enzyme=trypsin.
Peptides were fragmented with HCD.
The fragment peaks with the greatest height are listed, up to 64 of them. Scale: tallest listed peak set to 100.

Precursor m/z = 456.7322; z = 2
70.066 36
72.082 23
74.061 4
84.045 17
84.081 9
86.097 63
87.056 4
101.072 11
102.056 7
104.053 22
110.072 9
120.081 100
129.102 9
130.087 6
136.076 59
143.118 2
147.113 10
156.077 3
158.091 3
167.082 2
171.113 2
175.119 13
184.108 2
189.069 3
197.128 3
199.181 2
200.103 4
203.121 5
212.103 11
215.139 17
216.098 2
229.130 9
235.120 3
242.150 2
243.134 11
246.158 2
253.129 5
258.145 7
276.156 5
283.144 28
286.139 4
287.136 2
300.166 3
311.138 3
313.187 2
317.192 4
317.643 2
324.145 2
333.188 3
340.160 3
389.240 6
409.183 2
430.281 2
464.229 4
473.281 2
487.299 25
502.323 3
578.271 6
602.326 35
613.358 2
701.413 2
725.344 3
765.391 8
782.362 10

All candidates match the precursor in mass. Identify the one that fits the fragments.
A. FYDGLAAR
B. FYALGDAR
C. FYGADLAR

A. Matched fragment ions of the b and y series: 8 for A, 5 for B and 5 for C.

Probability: 0.99
Fragment ions: Imm-F at 120.081, Imm-L/I at 86.097, Imm-Y at 136.076, y6 at 602.326, a2 at 283.144, y5 at 487.299, y1 at 175.119, y2-NH3 at 229.130, y7 at 765.391, b5-H2O at 578.271, y3 at 317.192, internal-DGL at 286.139, y3-NH3 at 300.166, y1-NH3 at 158.091, b2 at 311.138, internal-GL-CO at 143.118, y2 at 246.158, y4 at 430.281, internal-GLAA at 313.187, internal-GLA at 242.150, internal-GL at 171.113